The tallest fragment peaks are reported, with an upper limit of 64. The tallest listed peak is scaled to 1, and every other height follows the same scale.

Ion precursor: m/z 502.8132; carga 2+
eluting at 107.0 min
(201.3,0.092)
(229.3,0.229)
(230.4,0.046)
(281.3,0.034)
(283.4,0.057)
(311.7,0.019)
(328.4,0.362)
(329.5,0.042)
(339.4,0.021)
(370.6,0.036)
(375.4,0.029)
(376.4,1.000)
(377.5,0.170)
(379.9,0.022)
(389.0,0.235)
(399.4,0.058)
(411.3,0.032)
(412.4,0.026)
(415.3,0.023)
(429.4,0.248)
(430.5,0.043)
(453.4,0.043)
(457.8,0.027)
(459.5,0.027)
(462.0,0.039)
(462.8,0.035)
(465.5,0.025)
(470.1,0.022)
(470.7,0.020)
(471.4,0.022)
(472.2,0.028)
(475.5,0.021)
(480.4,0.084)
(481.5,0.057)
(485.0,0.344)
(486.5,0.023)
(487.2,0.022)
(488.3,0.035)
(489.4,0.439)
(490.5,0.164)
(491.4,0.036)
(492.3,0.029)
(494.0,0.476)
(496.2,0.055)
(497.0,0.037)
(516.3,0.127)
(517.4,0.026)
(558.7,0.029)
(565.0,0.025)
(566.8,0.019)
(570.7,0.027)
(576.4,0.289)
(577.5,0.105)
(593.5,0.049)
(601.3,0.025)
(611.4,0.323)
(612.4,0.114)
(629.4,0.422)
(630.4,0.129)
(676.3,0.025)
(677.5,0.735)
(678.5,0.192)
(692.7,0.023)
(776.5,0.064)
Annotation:
ion	m/z
y1	376.4
y2	489.4
y3	576.4
y4	677.5
y5	776.5
y5^2	389.0
b2	229.3
b3	328.4
b4	429.4
b5	516.3
b6	629.4
b4-H2O	411.3
b6-H2O	611.4
a2	201.3
precursor-H2O^2	494.0
y1 13C	377.5
b4 13C	430.5
y2 13C	490.5
b5 13C	517.4
y3 13C	577.5
b6-H2O 13C	612.4
b6 13C	630.4
y4 13C	678.5
Rank 1: DLVTSLK[TMT6plex]
Estimated probability: 0.95
Lower-ranked matches: n/a
Modifications: a TMT 6/10/11-plex tag on K7
Calculated monoisotopic mass: 1003.6117 Da
Bonds covered: 5 of 6
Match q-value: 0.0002
Taxon: Mus musculus
Order not fixed by the main ion series: D1-L2

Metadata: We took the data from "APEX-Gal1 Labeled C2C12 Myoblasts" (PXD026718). This sample is of Mus musculus origin. The study looks for cell-surface interaction partners of the glycan binding protein galectin-1 in mouse myoblasts, since these interactions influence myogenic differentiation. A proximity labeling (APEX) galectin-1 construct biotinylated nearby proteins, which were enriched on streptavidin and quantified by TMT-multiplexed LC-MS/MS. Experimental condition: strain: C2C12; material: myoblast cells; treatment: APEX-galectin-1 proximity labeling; extract: streptavidin enrichment of biotinylated proteins. Proteolytic enzyme: trypsin. Instrument and fragmentation method: Orbitrap Fusion, CID. Fragment m/z values are accurate only to about 0.5.